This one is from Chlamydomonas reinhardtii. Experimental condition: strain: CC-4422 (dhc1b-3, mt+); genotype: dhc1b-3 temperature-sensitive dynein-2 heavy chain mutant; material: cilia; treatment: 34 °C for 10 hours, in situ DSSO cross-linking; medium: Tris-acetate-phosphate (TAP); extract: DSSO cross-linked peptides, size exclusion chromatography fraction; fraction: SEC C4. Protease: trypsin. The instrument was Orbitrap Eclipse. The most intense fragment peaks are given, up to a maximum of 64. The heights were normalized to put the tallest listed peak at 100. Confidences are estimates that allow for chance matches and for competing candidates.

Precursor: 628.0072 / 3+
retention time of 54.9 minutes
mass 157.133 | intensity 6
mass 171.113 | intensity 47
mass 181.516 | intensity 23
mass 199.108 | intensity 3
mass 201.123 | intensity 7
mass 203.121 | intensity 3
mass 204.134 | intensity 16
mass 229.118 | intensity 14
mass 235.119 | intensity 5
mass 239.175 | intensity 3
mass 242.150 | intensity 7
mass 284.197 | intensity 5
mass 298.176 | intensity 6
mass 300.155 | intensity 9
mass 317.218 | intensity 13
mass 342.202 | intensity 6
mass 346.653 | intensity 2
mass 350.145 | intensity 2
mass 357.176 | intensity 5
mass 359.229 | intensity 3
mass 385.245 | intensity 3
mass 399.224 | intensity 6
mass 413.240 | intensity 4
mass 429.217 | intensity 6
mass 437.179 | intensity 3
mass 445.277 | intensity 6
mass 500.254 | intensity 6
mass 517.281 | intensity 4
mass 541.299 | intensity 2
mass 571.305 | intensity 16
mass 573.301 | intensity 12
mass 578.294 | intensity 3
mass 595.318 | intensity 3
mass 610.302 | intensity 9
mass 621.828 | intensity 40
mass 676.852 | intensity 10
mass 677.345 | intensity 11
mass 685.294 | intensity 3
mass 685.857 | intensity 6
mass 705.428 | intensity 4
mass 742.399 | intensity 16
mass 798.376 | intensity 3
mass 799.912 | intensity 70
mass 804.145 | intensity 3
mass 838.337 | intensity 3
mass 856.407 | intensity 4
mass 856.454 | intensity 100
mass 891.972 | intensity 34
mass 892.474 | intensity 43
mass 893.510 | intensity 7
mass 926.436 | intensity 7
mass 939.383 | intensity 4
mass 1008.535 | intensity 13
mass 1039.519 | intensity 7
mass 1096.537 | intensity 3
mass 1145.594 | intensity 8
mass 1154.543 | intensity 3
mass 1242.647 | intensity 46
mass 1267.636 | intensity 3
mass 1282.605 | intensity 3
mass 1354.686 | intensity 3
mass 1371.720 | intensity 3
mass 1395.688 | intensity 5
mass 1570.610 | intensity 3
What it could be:
1) VAIDIQPHDSTFLQLGK	near certain
Elemental formula: C85H136N22O26
Bonds covered: 13 of 16
From protein: Uncharacterized protein (CHLRE_12g548650v5, A8IYF1)
Position in protein: 136-152
Precursor neutral mass: 1881.000 Da
Residues the ladder does not order: S10-T11, F12-L13, G16-K17
Annotation:
* 856.45 = y15++
* 799.91 = y14++
* 171.11 = b2
* 1242.65 = y11
* 892.47 = y16++ iso1
* 621.83 = y11++
* 891.97 = y16++
* 742.40 = y13++
* 571.31 = y15+++
* 204.13 = y2
* 229.12 = internal-ID
* 1008.54 = y9
* 317.22 = y3
* 573.30 = y10++
* 677.35 = y12-NH3++
* 676.85 = y12-H2O++
* 300.16 = internal-AID
* 1145.59 = y10
* 893.51 = y8
* 242.15 = internal-IQ
* 201.12 = internal-ID-CO
* 685.86 = y12++
* 445.28 = y4
* 342.20 = internal-IDI
* 399.22 = b4
* 284.20 = b3
* 235.12 = internal-PH
* 357.18 = internal-DIQ
* 413.24 = internal-AIDI
* 705.43 = y6
* 437.18 = internal-PHDS
* 685.29 = internal-PHDSTF
* 350.15 = internal-PHD